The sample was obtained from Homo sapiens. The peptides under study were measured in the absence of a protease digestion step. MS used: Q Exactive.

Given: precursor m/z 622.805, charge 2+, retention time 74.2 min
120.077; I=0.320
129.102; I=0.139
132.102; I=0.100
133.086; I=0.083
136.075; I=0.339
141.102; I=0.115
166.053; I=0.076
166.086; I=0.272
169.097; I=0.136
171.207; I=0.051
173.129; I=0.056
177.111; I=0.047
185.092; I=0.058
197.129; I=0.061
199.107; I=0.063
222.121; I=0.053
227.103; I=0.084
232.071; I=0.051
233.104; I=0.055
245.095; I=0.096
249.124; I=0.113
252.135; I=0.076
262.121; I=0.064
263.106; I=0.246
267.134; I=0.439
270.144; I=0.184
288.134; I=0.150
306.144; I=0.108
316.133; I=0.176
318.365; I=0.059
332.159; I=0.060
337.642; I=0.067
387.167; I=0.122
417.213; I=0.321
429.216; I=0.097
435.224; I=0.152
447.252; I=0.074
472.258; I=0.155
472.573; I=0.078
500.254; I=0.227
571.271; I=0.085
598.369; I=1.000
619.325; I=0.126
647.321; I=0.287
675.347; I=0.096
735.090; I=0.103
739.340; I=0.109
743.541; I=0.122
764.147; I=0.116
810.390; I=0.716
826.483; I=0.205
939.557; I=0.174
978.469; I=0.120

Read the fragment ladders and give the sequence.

Precursor (2+) at m/z 622.805: neutral mass 1243.595 Da.

y series | from C-terminus | start H2O + H+ (19.018):
y1 166.086: +147.068 = F
y2 267.134: +101.048 = T
y4 435.224: +168.090 = perhaps A + P (order unknown)
From the last y ion up to MH+: 809.38 = an unresolved gap

b series (read from the N-terminus; start 1.007, a proton):
b2 169.097: +168.090 = perhaps A + P (order unknown)
b3 316.133: +147.036 = M(+15.99)
b4 387.167: +71.034 = A
b5 500.254: +113.087 = L/I
b6 647.321: +147.067 = F
b7 810.390: +163.069 = Y
b9 978.469: +168.079 = perhaps A + P (order unknown)
Going from the last b ion to the whole peptide (MH+ minus water): 248.12 = perhaps F + T (order unknown)

Together the steps give [gap 168.090]M[Oxidation]ALFY[gap 168.079]TF, with each open stretch written as its mass. L is written for L/I.

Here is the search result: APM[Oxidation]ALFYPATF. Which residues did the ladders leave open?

AP accounts for the 168.090 gap (calc. 168.090).
PA accounts for the 168.079 gap (calc. 168.090).
Calculated mass 1243.595 Da; observed 1243.595 Da.

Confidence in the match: 0.99
Ions assigned: {"b7": 810.390, "y2": 267.134, "Y immonium": 136.075, "y4-H2O": 417.213, "b6": 647.321, "y1": 166.086, "b5": 500.254, "internal-PAT": 270.144, "b3": 316.133, "a5": 472.258, "y4": 435.224, "b2": 169.097, "a6": 619.325, "b4": 387.167, "b9": 978.469, "a2": 141.102, "y2-H2O": 249.124, "internal-PM[Oxidation]AL": 429.216, "internal-PM[Oxidation]": 245.095, "b3-CH4SO": 252.135, "internal-YPA": 332.159}